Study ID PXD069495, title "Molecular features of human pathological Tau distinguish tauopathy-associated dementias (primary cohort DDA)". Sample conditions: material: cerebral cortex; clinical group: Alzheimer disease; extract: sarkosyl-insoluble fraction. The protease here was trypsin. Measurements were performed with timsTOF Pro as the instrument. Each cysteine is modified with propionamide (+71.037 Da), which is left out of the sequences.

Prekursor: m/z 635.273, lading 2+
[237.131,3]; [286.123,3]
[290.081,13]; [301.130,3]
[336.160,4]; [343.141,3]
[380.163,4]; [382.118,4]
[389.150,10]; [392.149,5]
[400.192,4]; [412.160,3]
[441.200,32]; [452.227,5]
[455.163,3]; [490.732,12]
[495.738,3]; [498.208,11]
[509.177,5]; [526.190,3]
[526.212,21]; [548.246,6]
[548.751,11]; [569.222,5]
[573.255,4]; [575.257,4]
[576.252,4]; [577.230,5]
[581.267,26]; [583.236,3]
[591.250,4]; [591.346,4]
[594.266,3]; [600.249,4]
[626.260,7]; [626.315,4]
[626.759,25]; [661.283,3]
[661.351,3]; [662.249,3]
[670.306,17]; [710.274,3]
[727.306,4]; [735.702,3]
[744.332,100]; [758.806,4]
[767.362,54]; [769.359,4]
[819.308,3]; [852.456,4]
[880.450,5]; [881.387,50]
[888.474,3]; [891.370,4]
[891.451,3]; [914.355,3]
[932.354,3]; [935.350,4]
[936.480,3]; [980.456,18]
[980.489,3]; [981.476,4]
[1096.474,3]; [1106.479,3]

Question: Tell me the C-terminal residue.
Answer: Arginine (R)

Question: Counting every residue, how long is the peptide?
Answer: Peptide length = 9 residues.

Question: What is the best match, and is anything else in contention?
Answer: CDVHYENYR
Confidence: confident
Other possibilities: none found

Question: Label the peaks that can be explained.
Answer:
452.227: y3 +NYR
581.267: y4 +E
744.332: y5 +Y
881.387: y6 +H
441.200: y6++
980.456: y7 +V
490.732: y7++
548.246: y8++ +D
290.081: b2 +CD
389.150: b3 +V
526.212: b4 +H
932.354: b7 +YEN
727.306: y5-NH3
914.355: b7-H2O
626.260: prec-H2O++
626.759: prec-NH3++
301.130: internal-HY